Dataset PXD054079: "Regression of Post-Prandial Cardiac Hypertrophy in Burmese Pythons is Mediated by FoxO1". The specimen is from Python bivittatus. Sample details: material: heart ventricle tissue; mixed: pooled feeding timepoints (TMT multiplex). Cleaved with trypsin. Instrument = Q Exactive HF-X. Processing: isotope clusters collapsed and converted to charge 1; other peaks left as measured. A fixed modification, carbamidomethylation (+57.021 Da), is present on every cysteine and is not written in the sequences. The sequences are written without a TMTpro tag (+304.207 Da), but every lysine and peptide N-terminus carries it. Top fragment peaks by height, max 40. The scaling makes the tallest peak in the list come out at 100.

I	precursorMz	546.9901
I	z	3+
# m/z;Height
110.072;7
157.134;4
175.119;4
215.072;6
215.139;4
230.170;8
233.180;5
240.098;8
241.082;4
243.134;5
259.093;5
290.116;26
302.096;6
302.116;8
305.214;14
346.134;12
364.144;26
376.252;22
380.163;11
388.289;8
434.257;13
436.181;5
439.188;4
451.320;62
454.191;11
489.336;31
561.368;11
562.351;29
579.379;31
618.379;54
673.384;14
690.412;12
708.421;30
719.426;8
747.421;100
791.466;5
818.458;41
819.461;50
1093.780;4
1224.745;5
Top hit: ALEEAIEQK
Est. probability: 0.99
Modified residues: only the fixed ones; Formula: C60[13C]14H125N13[15N]4O23; Monoisotopic mass: 1637.9485 Da; Precursor error: -0.0 ppm; Matched intensity: 65%; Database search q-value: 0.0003; Protein match: Myosin-9 (MYH9, A0A9F2QYK1); Protein positions: 1484-1492; Order not shown by the fragments: none
Explained peaks: 215.139 (int(LE-CO)); 241.082 (int(EE-H2O)); 243.134 (int(LE)); 259.093 (int(EE)); 305.214 (whole tag); 376.252 (b1); 451.320 (y1); 489.336 (b2); 561.368 (y2-H2O); 562.351 (y2-NH3); 579.379 (y2); 618.379 (b3); 690.412 (y3-H2O); 708.421 (y3); 719.426 (a4); 747.421 (b4); 818.458 (b5)